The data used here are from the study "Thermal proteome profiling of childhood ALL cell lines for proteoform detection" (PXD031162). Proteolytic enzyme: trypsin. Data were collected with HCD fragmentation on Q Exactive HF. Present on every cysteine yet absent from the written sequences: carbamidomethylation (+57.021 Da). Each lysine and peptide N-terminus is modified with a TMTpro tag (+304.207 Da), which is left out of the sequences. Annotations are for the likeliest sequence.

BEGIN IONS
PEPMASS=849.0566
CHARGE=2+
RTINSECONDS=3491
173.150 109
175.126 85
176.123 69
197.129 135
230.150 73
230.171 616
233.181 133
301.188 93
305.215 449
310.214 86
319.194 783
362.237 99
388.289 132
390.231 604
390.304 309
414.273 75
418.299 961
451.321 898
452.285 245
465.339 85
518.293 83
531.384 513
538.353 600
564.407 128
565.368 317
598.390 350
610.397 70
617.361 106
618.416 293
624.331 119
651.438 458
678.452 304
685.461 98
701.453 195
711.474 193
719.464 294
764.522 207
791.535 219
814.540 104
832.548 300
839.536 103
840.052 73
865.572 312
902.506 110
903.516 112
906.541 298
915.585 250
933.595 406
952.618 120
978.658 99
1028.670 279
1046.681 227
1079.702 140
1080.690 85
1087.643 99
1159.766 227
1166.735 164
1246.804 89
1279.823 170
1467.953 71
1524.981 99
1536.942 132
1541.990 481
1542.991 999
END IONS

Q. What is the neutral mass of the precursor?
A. (m/z − 1.00728) × 2 = 1696.099 Da.

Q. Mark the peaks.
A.
intact tag 305.215
a1 390.304
b1 418.299
y1 451.321
b2 531.384
y2 538.353
b3 618.416
y3 651.438
b4-H2O 701.453
b4 719.464
y4 764.522
b5-H2O 814.540
b5 832.548
precursor-H2O^2+ 840.052
y5 865.572
b6-H2O 915.585
b6 933.595
y6 978.658
b7-H2O 1028.670
b7 1046.681
y7 1079.702
b8 1159.766
y8 1166.735
b9 1246.804
y9 1279.823

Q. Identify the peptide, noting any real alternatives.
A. LLSTLTLLSK, probability 99%

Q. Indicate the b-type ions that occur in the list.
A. b1, b2, b3, b4, b5, b6, b7, b8 and b9.

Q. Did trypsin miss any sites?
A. No site was missed.

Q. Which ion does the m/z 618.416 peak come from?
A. m/z 618.416, ion b3, the first 3 residues (LLS), charge 1+.

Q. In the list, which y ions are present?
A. y1, y2, y3, y4, y5, y6, y7, y8 and y9.